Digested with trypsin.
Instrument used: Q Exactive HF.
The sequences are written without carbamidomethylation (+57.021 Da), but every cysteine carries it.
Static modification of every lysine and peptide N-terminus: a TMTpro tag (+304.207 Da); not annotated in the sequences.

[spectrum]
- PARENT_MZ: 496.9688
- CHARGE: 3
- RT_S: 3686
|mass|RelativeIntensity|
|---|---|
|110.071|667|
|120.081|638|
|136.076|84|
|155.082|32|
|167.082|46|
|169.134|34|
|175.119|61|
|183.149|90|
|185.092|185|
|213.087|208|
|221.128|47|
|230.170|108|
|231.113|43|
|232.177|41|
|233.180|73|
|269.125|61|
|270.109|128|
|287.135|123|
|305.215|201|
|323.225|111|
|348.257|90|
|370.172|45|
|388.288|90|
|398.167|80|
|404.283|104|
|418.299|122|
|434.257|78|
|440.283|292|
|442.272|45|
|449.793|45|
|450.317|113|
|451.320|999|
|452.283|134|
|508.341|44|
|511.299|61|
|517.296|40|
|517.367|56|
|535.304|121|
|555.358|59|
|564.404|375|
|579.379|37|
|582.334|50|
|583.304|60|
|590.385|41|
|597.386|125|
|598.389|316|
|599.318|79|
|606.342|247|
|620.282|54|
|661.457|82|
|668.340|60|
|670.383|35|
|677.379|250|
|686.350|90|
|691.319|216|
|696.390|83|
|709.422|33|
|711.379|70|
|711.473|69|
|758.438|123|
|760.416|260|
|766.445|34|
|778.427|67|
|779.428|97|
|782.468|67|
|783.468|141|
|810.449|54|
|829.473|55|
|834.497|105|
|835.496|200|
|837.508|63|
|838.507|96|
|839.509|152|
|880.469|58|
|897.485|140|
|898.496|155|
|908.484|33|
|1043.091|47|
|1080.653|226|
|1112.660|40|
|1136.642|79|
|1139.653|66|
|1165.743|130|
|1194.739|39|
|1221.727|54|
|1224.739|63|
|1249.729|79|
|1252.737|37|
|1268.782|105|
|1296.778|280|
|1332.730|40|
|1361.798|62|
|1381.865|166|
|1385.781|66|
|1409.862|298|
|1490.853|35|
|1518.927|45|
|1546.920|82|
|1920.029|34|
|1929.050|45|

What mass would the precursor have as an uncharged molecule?
It comes to 1487.885 Da, via (m/z − 1.00728) × 3.

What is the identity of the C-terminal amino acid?
Lysine, written K.

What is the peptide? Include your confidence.
- ETAATFLK (prob. 0.99)

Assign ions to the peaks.
y1 = 451.320, immonium F = 120.081, y2 = 564.404, b5-H2O = 760.416, b4 = 677.379, b3 = 606.342, cleaved tag = 305.215, b2 = 535.304, b1 = 434.257, y3 = 711.473, b5 = 778.427, b2-H2O = 517.296

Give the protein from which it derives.
Nuclear protein localization protein 4 homolog (Nploc4, Q9ES54), residues 24 to 31.

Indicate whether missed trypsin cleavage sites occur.
None present.

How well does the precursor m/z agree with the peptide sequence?
Computed m/z 496.9688, giving +0.1 ppm error.

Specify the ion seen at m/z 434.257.
You are looking at b1 at m/z 434.257, which corresponds to the first residue (E), charge 1+.